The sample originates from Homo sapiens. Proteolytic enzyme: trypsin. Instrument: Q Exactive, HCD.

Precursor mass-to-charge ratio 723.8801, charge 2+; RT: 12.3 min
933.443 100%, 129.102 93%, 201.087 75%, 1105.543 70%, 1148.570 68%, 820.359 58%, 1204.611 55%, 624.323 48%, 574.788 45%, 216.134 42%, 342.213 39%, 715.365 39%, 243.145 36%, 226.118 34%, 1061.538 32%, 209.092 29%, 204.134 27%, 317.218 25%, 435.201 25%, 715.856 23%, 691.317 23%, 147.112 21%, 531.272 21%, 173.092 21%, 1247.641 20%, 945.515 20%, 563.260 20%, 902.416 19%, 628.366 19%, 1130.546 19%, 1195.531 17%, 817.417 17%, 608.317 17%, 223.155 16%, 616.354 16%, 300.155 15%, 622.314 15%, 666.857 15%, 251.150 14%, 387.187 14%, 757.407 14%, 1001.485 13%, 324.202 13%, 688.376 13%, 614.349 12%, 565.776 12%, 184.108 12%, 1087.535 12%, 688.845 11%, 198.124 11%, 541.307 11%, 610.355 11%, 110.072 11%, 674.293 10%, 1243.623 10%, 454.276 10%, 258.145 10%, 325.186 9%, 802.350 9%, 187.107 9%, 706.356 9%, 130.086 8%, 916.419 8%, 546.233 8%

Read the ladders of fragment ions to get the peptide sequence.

For precursor m/z 723.8801 and charge 2+: neutral mass 1445.746 Da.

y series | from C-terminus | start H2O + H+ (19.018):
y1 147.112: +128.094 = K
y2 204.134: +57.022 = G
y3 317.218: +113.084 = L/I
y4 454.276: +137.058 = H
y5 541.307: +87.031 = S
y6 688.376: +147.069 = F
y7 817.417: +129.041 = E
y8 945.515: +128.098 = K
y9 1105.543: +160.028 = C(+57.02)
y10 1204.611: +99.068 = V
Going from the last y ion to the whole peptide (MH+): 242.14 = a mass that would fit E + L/I, or K + N

b ions: N-terminus first, starting mass one proton (1.007):
b2 243.145: +242.138 = a mass that would fit E + L/I, or K + N
b3 342.213: +99.068 = V
b(n) 1130.546: +788.333 = unidentified residues
b(n) 1243.623: +113.077 = L/I
Gap from the last b ion to MH+ - H2O: 185.12 = a mass that would fit G + K

Putting the steps together: [gap 242.138]VC[Carbamidomethyl]KEFSHLGK. This is not a full sequence. Read L as L or I.

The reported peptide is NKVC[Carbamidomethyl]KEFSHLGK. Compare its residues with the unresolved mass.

242.138 Da is NK, whose residues add up to 242.138.
The peptide's calculated mass is 1445.745 Da.

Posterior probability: 0.99
Identified fragments: 110.07 -> Imm-H; 129.10 -> y1-H2O+; 130.09 -> y1-NH3+; 147.11 -> y1+; 187.11 -> y2-NH3+; 204.13 -> y2+; 226.12 -> b2-NH3+; 243.15 -> b2+; 317.22 -> y3+; 324.20 -> b3-H2O+; 325.19 -> b3-NH3+; 342.21 -> b3+; 454.28 -> y4+; 541.31 -> y5+; 565.78 -> b9++; 622.31 -> b10++; 666.86 -> y11++; 688.38 -> y6+; 715.37 -> p-NH3++; 817.42 -> y7+; 945.52 -> y8+; 1087.54 -> y9-H2O+; 1105.54 -> y9+; 1130.55 -> b9+; 1204.61 -> y10+; 1243.62 -> b10+
Apparently also in the isolation window: AEVSKLEQQC[Carbamidomethyl]QK [z=2] - 201.09 -> b2+; 300.16 -> b3+; 387.19 -> b4+; 435.20 -> y3+; 563.26 -> y4+; 628.37 -> b6+; 691.32 -> y5+; 757.41 -> b7+; 820.36 -> y6+; 933.44 -> y7+; 1061.54 -> y8+; 1148.57 -> y9+; 1247.64 -> y10+